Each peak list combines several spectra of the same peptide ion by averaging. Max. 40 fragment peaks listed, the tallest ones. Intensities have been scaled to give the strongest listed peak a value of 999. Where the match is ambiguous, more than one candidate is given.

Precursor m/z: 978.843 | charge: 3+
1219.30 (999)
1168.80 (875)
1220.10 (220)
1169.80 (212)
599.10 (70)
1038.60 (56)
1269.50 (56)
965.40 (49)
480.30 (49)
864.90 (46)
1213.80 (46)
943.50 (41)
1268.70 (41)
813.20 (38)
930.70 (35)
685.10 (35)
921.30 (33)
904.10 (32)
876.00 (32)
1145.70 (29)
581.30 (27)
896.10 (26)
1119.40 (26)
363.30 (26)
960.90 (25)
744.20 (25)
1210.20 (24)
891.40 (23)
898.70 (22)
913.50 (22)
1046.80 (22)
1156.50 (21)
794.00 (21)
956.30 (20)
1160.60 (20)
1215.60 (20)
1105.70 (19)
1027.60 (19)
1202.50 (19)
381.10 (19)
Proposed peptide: E(-18.01)LSSVTPYFSIAAAFGNVHGVYKPGNVK [very likely, 90%]
Modified residues: cyclisation to pyroglutamate on E1
Intensity explained: 64%
Bond coverage: 7 of 27
From protein: Fructose-bisphosphate aldolase (fba1, P36580)
Residues: 207-234
Residues the ladder does not order: E1-S4, P7-Y8, F9-I11, A14-F15, G16-K28
Peak labels:
685.10 → y13^2
794.00 → y15^2
864.90 → y17^2
1038.60 → y20^2
1168.80 → y22^2
1219.30 → y23^2
1268.70 → y24^2
943.50 → y9-H2O
480.30 → b5-H2O
581.30 → b6-H2O

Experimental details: The material is from Schizosaccharomyces pombe. Dissociation method: CID. Fragment tolerance: 0.5 m/z.